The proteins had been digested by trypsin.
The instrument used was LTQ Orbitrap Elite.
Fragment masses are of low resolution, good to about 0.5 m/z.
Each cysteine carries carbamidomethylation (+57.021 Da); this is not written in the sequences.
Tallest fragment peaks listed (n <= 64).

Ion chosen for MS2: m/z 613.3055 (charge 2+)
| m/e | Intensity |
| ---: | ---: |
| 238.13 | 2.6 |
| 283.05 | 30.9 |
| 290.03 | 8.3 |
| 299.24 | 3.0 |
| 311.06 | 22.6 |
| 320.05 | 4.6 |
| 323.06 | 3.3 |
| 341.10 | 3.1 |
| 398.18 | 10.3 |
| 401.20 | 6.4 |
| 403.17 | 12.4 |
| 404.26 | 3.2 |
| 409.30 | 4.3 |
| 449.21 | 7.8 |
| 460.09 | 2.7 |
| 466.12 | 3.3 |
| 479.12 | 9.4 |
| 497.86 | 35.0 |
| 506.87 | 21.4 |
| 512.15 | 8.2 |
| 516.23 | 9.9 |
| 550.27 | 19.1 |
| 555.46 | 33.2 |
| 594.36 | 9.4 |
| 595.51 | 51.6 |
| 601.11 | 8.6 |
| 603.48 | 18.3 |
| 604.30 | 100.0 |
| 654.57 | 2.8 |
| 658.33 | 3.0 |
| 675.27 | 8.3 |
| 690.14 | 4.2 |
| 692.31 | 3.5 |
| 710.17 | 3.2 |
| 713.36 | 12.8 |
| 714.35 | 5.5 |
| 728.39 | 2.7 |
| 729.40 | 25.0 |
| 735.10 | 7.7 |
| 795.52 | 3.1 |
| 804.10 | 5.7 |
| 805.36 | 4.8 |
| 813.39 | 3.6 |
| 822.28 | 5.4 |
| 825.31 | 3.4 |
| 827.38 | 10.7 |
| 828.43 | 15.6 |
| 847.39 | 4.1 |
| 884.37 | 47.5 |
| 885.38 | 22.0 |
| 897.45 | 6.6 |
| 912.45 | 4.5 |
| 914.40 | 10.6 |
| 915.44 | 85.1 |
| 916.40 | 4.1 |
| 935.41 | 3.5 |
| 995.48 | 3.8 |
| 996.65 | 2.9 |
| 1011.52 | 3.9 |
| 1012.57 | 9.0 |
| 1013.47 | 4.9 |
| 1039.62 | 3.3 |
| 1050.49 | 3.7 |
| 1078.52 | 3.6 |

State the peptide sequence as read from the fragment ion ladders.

The precursor at m/z 613.3055, charge 2+, has a neutral mass of 1224.596 Da.

y fragments, read from the C-terminus, starting with one water and one proton (19.018):
y? 238.13: +219.11 = an open gap
y? 401.20: +163.07 = Y
y? 516.23: +115.03 = D
y? 729.40: +213.17 = maybe G + R, or N + V; order not shown
y? 828.43: +99.03 = V
y? 915.44: +87.01 = S
y? 1078.52: +163.08 = Y
The whole peptide (MH+) lies 147.08 above the last y ion, matching F

Beginning at a proton (1.007), read the b ions from the N-terminus:
b2 311.06: +310.05 = maybe F + Y, or M(+15.99) + Y; order not shown
b3 398.18: +87.12 = S
b? 825.31: +427.13 = an open gap
Last b -> MH+ - H2O (whole peptide): 382.28 = an open gap

These singly charged ions give only part of the sequence: FYSV<213.17>DY<219.11>.

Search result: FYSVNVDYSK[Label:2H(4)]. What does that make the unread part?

NV weighs 213.111, for the gap of 213.17.
SK[Label:2H(4)] weighs 219.152, for the gap of 219.11.
The whole peptide comes to 1224.596 Da, against 1224.596 measured.

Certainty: 99%
What each peak is: y2 = 238.13, a2 = 283.05, b2 = 311.06, b3 = 398.18, y3 = 401.20, b4-H2O = 479.12, y4 = 516.23, precursor-H2O++ = 604.30, b6-H2O = 692.31, y6 = 729.40, b7 = 825.31, y7 = 828.43, y8-H2O = 897.45, y8 = 915.44, y8 13C = 916.40, y9 = 1078.52